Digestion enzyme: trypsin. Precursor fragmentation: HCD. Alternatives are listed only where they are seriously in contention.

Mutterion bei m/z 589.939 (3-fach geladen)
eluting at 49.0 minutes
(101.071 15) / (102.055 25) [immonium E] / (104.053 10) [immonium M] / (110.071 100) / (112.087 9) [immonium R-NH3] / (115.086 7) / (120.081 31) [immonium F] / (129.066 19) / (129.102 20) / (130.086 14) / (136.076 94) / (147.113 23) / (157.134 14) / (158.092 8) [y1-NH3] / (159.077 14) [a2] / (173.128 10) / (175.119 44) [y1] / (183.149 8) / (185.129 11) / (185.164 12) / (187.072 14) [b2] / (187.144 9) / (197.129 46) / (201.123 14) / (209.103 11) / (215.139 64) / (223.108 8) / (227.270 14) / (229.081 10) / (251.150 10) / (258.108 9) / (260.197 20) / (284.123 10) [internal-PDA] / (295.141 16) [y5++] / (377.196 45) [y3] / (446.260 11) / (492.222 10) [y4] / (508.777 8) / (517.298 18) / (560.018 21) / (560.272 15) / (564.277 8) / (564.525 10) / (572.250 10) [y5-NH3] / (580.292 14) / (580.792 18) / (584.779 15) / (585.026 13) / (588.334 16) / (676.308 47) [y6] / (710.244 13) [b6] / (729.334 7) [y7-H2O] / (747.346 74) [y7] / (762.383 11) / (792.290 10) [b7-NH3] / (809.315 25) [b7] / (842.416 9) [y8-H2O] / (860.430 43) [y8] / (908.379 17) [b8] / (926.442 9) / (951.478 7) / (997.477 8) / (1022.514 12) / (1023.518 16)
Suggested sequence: GEM(ox)NFDVVIASPDAMR
Confidence: 0.99
Modifications: oxidation on M3 | Formula: C74H118N20O26S2 | Calculated monoisotopic mass: 1766.7968 Da | Bond coverage: 10 of 15 | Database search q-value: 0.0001 | Order not fixed by the main ion series: G1-E2, M3-D6, A14-M15